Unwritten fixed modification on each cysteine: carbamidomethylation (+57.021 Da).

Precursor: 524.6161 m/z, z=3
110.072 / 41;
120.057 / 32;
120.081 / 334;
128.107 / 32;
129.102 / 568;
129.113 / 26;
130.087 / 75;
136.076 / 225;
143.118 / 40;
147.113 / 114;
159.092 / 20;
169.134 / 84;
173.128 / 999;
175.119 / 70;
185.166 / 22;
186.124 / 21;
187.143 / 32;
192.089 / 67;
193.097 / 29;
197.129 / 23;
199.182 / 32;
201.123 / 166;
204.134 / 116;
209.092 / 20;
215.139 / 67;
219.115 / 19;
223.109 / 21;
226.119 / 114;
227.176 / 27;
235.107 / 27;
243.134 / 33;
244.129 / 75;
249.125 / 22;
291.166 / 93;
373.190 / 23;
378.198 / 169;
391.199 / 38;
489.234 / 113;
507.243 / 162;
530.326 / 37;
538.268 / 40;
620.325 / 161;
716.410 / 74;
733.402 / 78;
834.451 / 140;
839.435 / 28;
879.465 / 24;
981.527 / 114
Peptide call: SLFDKFTLLESSGK
Probability: 0.99
Could also be: none
Error: +1.4 ppm | Cleavages seen: 10 of 13 | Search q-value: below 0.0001
Ions assigned:
147.11 y1+
204.13 y2+
291.17 y3+
378.20 y4+
507.24 y5+
620.33 y6+
733.40 y7+
834.45 y8+
981.53 y9+
201.12 b2+
839.44 b7+
129.10 y1-H2O+
130.09 y1-NH3+
186.12 y2-H2O+
489.23 y5-H2O+
173.13 a2+
187.14 internal TL-CO
197.13 internal TL-H2O
199.18 internal LL-CO
215.14 internal TL
227.18 internal LL
243.13 internal LE
244.13 internal DK
249.13 internal FT
391.20 internal FDK
538.27 internal FDKF
120.08 Imm-F

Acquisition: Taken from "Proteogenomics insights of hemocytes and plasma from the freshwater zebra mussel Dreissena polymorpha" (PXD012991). Sample origin: Dreissena polymorpha. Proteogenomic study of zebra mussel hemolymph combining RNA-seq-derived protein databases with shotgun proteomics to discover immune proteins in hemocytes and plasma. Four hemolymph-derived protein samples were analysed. The proteins had been digested by trypsin. Data acquired on Q Exactive.